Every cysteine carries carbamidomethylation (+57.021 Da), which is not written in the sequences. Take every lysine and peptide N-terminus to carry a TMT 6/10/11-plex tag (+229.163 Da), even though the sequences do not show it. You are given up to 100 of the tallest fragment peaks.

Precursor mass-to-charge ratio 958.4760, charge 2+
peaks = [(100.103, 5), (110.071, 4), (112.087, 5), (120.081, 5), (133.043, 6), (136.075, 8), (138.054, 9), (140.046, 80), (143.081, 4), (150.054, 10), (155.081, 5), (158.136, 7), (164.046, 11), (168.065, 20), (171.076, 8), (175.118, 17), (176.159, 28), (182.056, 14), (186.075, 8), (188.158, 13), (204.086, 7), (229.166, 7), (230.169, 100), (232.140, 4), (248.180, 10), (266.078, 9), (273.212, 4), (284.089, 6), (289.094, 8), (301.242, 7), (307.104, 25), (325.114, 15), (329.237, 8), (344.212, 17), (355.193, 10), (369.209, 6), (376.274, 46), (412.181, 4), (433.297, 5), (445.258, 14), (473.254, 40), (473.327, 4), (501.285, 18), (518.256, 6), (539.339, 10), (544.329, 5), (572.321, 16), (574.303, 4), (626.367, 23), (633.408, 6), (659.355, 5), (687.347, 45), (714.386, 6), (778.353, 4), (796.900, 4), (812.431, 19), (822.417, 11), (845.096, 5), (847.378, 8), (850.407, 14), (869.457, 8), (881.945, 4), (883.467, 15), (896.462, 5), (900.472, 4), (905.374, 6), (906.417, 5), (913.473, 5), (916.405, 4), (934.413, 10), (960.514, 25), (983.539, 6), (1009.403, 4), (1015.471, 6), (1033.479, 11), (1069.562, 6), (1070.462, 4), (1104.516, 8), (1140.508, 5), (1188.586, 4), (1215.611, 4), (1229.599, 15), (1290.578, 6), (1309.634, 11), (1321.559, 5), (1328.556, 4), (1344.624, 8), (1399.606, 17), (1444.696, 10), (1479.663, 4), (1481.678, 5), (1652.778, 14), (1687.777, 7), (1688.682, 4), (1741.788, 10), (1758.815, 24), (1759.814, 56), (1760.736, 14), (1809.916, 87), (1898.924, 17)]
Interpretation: NEVDCSVAGESYK 99%
Mass error: -1.3 ppm
Matched intensity: 35%
Backbone bonds with an ion: 11 of 12
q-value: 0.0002
Protein: Uncharacterized protein (NEMVEDRAFT_v1g200173, A7RPI9)
Protein positions: 68-80
Taxon: Nematostella vectensis
Neutral mass: 1914.937 Da
Residues whose order the peaks leave open: G9-E10
Assignments: 376.274: y(1) | 539.339: y(2) | 626.367: y(3) | 812.431: y(5) | 883.467: y(6) | 1069.562: y(8) | 1229.599: y(9) | 1344.624: y(10) | 344.212: b(1) | 473.254: b(2) | 572.321: b(3) | 687.347: b(4) | 847.378: b(5) | 934.413: b(6) | 1033.479: b(7) | 1104.516: b(8) | 1290.578: b(10) | 778.353: y(12)-NH3++ | 916.405: b(6)-H2O | 1015.471: b(7)-H2O | 445.258: a(2) | 544.329: a(3) | 659.355: a(4) | 906.417: a(6) | 133.043: C(cam) immonium | 136.075: Y immonium | 230.169: whole tag

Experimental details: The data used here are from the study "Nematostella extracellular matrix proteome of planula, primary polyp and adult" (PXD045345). The sample is from Nematostella vectensis. Conditions of this sample: material: decellularized mesoglea (extracellular matrix). Protease for the digest: trypsin. The instrument used was Q Exactive.